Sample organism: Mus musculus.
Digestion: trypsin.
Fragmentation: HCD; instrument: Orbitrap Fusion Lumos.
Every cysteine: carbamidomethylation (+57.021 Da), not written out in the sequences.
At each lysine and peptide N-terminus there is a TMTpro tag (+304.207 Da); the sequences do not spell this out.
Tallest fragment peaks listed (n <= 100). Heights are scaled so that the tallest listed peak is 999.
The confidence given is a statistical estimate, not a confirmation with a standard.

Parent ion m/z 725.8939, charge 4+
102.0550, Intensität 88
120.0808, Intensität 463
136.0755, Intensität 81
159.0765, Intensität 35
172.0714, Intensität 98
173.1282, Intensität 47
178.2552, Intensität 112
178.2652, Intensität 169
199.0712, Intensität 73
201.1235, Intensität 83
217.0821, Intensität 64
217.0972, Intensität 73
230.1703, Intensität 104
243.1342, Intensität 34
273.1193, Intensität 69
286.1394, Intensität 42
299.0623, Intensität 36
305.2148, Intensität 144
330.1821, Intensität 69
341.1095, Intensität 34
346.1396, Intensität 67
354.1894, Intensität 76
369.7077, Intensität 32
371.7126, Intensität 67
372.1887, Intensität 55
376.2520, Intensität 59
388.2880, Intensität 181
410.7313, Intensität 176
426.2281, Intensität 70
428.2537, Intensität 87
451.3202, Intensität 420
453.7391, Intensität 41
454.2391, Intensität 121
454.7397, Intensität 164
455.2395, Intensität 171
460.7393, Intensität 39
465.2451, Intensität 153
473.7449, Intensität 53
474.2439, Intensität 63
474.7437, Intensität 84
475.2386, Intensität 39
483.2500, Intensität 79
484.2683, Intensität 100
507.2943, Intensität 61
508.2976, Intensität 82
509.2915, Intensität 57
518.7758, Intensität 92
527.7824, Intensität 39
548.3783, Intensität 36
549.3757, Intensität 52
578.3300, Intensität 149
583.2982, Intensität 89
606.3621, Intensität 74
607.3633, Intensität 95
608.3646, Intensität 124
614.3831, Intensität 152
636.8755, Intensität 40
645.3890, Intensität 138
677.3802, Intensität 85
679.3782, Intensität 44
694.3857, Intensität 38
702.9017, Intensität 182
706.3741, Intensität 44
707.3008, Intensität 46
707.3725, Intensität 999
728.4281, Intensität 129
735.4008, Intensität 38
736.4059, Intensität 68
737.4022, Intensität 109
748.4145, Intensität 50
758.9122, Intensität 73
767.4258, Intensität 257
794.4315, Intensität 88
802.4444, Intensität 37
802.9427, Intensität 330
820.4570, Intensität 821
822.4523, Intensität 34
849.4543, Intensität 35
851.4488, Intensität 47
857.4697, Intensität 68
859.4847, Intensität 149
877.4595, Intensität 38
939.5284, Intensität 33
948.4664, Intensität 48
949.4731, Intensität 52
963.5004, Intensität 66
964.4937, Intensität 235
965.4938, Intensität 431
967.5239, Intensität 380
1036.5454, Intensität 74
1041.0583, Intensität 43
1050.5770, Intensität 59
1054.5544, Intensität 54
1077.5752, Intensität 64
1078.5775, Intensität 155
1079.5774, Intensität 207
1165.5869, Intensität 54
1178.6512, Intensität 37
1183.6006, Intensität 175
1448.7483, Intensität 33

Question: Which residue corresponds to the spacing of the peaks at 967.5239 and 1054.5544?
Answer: That is a gap of 87.0305, so it matches serine (S) (residue mass 87.0320).

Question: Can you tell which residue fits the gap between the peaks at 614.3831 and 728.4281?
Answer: The difference is 114.0450, which corresponds to asparagine (N), residue mass 114.0429.

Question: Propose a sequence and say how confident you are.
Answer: CLELFSELAEDKENYK
ID confidence: very strong

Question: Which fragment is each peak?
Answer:
707.3725  b3
820.4570  b4
120.0808  imm(F)
451.3202  y1
967.5239  b5
802.9427  y8++
767.4258  y7++
702.9017  y6++
1183.6006  b7
465.2451  b1
614.3831  y2
859.4847  y9++
578.3300  b2
305.2148  intact tag
645.3890  y5++
728.4281  y3
794.4315  y8-NH3++
102.0550  imm(E)
677.3802  EDK internal
136.0755  imm(Y)
1036.5454  b6-H2O
758.9122  y7-NH3++
199.0712  SE-H2O internal
857.4697  y4
217.0821  SE internal
1165.5869  b7-H2O
1054.5544  b6
748.4145  AEDK internal
679.3782  a3
1041.0583  y12++
636.8755  y5-NH3++
802.4444  b4-H2O
243.1342  LE internal
939.5284  a5